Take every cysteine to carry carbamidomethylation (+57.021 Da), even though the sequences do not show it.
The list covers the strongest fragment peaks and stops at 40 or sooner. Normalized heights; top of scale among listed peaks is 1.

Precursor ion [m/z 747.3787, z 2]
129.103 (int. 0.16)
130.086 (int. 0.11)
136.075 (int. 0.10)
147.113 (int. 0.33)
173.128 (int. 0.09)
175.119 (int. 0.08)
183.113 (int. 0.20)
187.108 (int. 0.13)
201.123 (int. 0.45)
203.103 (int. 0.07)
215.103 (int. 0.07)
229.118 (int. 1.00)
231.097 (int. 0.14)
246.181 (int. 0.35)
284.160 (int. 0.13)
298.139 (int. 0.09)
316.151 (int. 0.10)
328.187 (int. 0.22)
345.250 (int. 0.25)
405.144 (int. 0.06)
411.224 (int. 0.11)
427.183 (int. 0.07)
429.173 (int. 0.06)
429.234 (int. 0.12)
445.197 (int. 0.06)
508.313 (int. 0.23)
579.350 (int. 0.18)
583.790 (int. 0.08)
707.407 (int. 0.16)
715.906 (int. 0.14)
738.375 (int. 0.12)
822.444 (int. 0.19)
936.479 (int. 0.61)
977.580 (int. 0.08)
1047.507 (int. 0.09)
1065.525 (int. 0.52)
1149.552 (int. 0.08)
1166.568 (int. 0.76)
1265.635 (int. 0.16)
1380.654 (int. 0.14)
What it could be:
1. IDVTENDQAYVVK (prob. 0.99)
Calculated monoisotopic mass: 1492.7409 Da; Bond coverage: 11 of 12; Protein: Hsp20/alpha crystallin family protein (C7S16_5572, A0AAW9CSY7); Organism: Burkholderia thailandensis; Observed mass: 1492.743 Da
Ions assigned: 129.103 y1-H2O, 130.086 y1-NH3, 136.075 Imm-Y, 147.113 y1, 187.108 internal-DV-CO, 201.123 a2, 203.103 internal-TE-CO, 215.103 internal-DV, 229.118 b2, 231.097 internal-TE, 246.181 y2, 298.139 internal-DVT-H2O, 316.151 internal-DVT, 328.187 b3, 345.250 y3, 411.224 b4-H2O, 429.173 internal-NDQA, 429.234 b4, 508.313 y4, 579.350 y5, 583.790 y10++, 707.407 y6, 738.375 parent-H2O++, 936.479 y8, 1047.507 y9-H2O, 1065.525 y9, 1149.552 y10-NH3, 1166.568 y10, 1265.635 y11, 1380.654 y12

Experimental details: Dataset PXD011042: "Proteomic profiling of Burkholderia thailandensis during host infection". The study covers Homo sapiens and Burkholderia thailandensis. Sample conditions: extract: total lysate (input); fraction: gel band 10. The digesting enzyme was trypsin. Mass spectrometer used: Q Exactive.